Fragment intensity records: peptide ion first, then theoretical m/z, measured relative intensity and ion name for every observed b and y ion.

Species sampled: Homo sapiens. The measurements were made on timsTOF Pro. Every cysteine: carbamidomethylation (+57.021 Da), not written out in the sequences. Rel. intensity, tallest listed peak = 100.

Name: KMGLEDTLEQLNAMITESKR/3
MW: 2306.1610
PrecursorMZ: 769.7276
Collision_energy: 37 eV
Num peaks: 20
468.25 78 y8++
509.25 49 b9++
559.29 43 b5
573.28 72 b10++
581.82 93 y10++
620.34 100 y5
629.82 75 b11++
674.32 68 b6
722.36 39 b13++
733.42 70 y6
775.37 74 b7
864.46 58 y7
888.45 34 b8
935.50 35 y8
1017.49 44 b9
1024.52 75 y18++
1049.54 83 y9
1090.04 15 y19++
1145.55 70 b10
1162.62 55 y10

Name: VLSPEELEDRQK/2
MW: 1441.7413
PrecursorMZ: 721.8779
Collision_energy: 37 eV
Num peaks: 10
213.16 93 b2
300.19 100 b3
431.27 49 y3
675.34 50 y5
788.43 43 y6
897.46 51 b8
917.47 40 y7
1046.51 63 y8
1143.56 59 y9
1230.60 7 y10

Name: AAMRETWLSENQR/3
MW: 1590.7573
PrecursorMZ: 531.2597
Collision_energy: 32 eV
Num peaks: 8
373.69 100 y6++
546.26 37 y4
559.27 48 b5
633.30 70 y5
660.31 37 b6
746.38 32 y6
760.87 53 y12++
846.39 26 b7

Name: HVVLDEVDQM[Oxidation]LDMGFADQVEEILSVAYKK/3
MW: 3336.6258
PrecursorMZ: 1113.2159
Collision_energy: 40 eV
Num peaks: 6
449.29 60 b4
509.31 100 y4
639.87 83 y11++
695.41 24 y6
808.49 88 y7
1182.55 70 b10